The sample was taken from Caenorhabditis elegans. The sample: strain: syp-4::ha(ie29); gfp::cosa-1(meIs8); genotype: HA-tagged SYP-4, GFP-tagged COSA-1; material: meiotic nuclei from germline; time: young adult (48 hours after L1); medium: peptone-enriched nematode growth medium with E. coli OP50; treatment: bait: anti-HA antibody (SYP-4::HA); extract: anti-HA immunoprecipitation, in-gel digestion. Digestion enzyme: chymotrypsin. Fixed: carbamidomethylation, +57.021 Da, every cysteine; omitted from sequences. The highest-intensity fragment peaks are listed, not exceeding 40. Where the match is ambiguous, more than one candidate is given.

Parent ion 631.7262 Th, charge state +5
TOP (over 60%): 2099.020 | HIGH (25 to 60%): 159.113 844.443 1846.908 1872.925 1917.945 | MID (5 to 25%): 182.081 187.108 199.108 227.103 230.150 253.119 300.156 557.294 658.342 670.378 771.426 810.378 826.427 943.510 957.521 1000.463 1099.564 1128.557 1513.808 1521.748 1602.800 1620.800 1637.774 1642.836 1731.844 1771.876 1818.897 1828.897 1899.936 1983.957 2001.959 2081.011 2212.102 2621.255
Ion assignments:
2099.020  y17
1872.925  y15
159.113  a2
187.108  b2
2001.959  y16
227.103  internal PE
182.081  y1
2081.011  y17-H2O
943.510  b9
253.119  y2
199.108  internal PE-CO
1128.557  y9
230.150  internal TK
1771.876  y14
2212.102  y18
1000.463  y8
1642.836  y13
300.156  internal EGL
1983.957  y16-H2O
Putative peptide: VSVTKEGLELPETEEEKKKFEEDKVAY
Conf.: high
PTMs: none
Explained intensity: 52%
Bonds covered: 11 of 26
From protein: Heat shock protein 90 (hsp-90, Q18688)
Taxon: Caenorhabditis elegans
Precursor neutral mass: 3153.595 Da
Order not fixed by the main ion series: V1-S2, V3-E9, E15-K18, F20-V25